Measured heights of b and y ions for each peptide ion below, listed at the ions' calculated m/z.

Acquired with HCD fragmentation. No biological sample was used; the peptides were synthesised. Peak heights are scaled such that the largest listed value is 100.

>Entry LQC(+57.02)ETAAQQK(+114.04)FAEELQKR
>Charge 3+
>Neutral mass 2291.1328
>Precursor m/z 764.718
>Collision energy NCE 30
1026.00 / 100 = y16++
242.15 / 48 = b2
1020.55 / 37 = y8
881.47 / 36 = y14++
873.48 / 32 = y7
795.42 / 27 = y12++
830.94 / 25 = y13++
945.99 / 23 = y15++
802.44 / 17 = y6
673.40 / 15 = y5
175.12 / 13 = y1
1262.69 / 12 = y9
544.36 / 11 = y4
402.18 / 10 = b3
759.90 / 9 = y11++
431.27 / 8 = y3
1390.74 / 8 = y10
303.21 / 7 = y2
631.85 / 7 = y9++
695.88 / 6 = y10++
1518.80 / 5 = y11
510.78 / 3 = y8++
1589.84 / 3 = y12
437.24 / 2 = y7++
531.22 / 2 = b4
1090.03 / 2 = y17++
1660.88 / 2 = y13
703.31 / 1 = b6

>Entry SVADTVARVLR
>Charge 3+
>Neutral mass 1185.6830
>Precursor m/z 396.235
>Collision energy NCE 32
500.80 / 100 = y9++
407.77 / 39 = y7++
465.28 / 12 = y8++
175.12 / 10 = y1
187.11 / 8 = b2
550.33 / 4 = y10++
357.24 / 2 = y6++
387.27 / 2 = y3
288.20 / 1 = y2
307.71 / 1 = y5++

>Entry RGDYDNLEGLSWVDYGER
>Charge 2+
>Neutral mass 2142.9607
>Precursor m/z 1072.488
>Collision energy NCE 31
524.25 / 100 = y4
607.25 / 46 = b5
1620.73 / 31 = b14
329.16 / 27 = b3
175.12 / 23 = y1
1537.73 / 19 = y13
963.42 / 12 = b8
1181.56 / 12 = y10
1815.82 / 8 = y15
1133.52 / 4 = b10
1220.55 / 4 = b11

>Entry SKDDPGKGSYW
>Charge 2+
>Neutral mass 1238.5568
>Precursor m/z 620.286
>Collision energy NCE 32
794.38 / 100 = y7
446.19 / 44 = b4
216.13 / 27 = b2
1024.44 / 23 = y9
205.10 / 21 = y1
331.16 / 15 = b3
1035.47 / 14 = b10
368.16 / 10 = y2
697.33 / 9 = y6
909.41 / 9 = y8
576.77 / 8 = y10++
728.36 / 8 = b7
872.41 / 8 = b9
640.31 / 6 = y5
272.12 / 5 = b5++
518.24 / 4 = b10++
600.26 / 3 = b6
436.71 / 2 = b9++
785.38 / 2 = b8
543.24 / 1 = b5

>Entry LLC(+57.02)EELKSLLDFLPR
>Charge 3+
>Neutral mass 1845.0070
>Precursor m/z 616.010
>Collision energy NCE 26
810.43 / 100 = y13++
647.35 / 24 = y5
866.97 / 17 = y14++
730.41 / 16 = y12++
227.18 / 14 = b2
760.44 / 14 = y6
532.32 / 13 = y4
272.17 / 7 = y2
960.55 / 7 = y8
665.89 / 6 = y11++
385.26 / 5 = y3
973.50 / 5 = b8
387.21 / 4 = b3
601.37 / 4 = y10++
1086.59 / 4 = b9
544.83 / 3 = y9++
380.72 / 2 = y6++
487.25 / 2 = b8++
543.80 / 2 = b9++
645.29 / 2 = b5
657.85 / 2 = b11++
758.38 / 2 = b6
873.52 / 2 = y7
516.25 / 1 = b4

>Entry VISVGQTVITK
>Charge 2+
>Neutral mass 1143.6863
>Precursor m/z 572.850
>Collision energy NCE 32
932.54 / 100 = y9
746.44 / 44 = y7
213.16 / 29 = b2
845.51 / 16 = y8
147.11 / 14 = y1
361.24 / 10 = y3
248.16 / 8 = y2
300.19 / 8 = b3
561.36 / 7 = y5
460.31 / 6 = y4
689.42 / 4 = y6
1045.63 / 4 = y10
685.39 / 3 = b7

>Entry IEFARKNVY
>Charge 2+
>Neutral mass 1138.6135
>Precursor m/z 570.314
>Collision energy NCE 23
479.78 / 100 = b8++
449.25 / 54 = y7++
897.49 / 43 = y7
243.13 / 37 = b2
513.77 / 21 = y8++
182.08 / 12 = y1
430.24 / 11 = b7++
745.44 / 10 = b6
750.43 / 8 = y6
1026.54 / 7 = y8
859.48 / 6 = b7
281.15 / 5 = y2
390.20 / 4 = b3
523.29 / 4 = y4
617.34 / 4 = b5
395.19 / 3 = y3
958.55 / 2 = b8

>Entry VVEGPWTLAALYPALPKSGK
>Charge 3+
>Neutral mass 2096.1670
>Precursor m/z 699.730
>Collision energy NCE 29
797.49 / 100 = y8
516.31 / 47 = y5
199.14 / 39 = b2
399.25 / 36 = y8++
960.55 / 29 = y9
950.02 / 23 = y18++
885.50 / 14 = y17++
1073.64 / 13 = y10
1144.67 / 13 = y11
1215.71 / 13 = y12
1024.55 / 11 = b10
856.99 / 10 = y16++
480.78 / 9 = y9++
629.40 / 8 = y6
1328.79 / 7 = y13
328.19 / 6 = b3
291.17 / 5 = y3
953.51 / 5 = b9
999.56 / 5 = y19++
1137.63 / 5 = b11
385.21 / 4 = b4
147.11 / 3 = y1
664.90 / 3 = y13++
715.42 / 3 = y14++
769.39 / 3 = b7
882.47 / 3 = b8
1429.84 / 3 = y14
204.13 / 2 = y2
572.84 / 2 = y11++
668.34 / 2 = b6

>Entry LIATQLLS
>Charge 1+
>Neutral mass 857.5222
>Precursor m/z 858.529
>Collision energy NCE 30
527.32 / 100 = b5
227.18 / 54 = b2
640.40 / 53 = b6
298.21 / 35 = b3
399.26 / 20 = b4
753.49 / 8 = b7
219.13 / 4 = y2

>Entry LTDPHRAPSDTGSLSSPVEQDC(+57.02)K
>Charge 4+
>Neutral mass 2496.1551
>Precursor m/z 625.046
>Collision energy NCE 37
307.14 / 100 = y2
679.27 / 97 = y5
668.32 / 87 = b13++
875.39 / 67 = y7
438.20 / 55 = y7++
778.34 / 54 = y6
624.80 / 44 = b12++
422.17 / 35 = y3
550.23 / 30 = y4
545.77 / 25 = b10++
791.42 / 18 = b7
147.11 / 13 = y1
724.86 / 13 = b14++
720.38 / 12 = b6
215.14 / 11 = b2
962.42 / 11 = y8
1090.53 / 11 = b10
596.29 / 9 = b11++
768.38 / 8 = b15++
330.17 / 7 = b3
481.72 / 6 = y8++
1335.63 / 6 = b13
564.28 / 5 = b5
1049.46 / 5 = y9
1248.60 / 5 = b12
488.25 / 4 = b9++
396.21 / 3 = b7++
444.74 / 3 = b8++
811.89 / 3 = b16++
1249.57 / 3 = y11
389.67 / 2 = y6++
525.23 / 2 = y9++
888.47 / 2 = b8
1191.58 / 2 = b11

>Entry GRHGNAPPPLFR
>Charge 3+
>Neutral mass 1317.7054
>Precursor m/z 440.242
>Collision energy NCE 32
629.38 / 100 = y5
532.32 / 78 = y4
593.29 / 64 = b6
261.63 / 42 = b5++
297.15 / 40 = b6++
726.43 / 31 = y6
315.19 / 29 = y5++
522.25 / 26 = b5
345.68 / 24 = b7++
363.72 / 16 = y6++
175.12 / 10 = y1
266.67 / 5 = y4++
408.21 / 5 = b4
214.13 / 4 = b2
176.10 / 3 = b3++
204.61 / 3 = b4++
322.19 / 3 = y2
435.27 / 3 = y3
797.47 / 1 = y7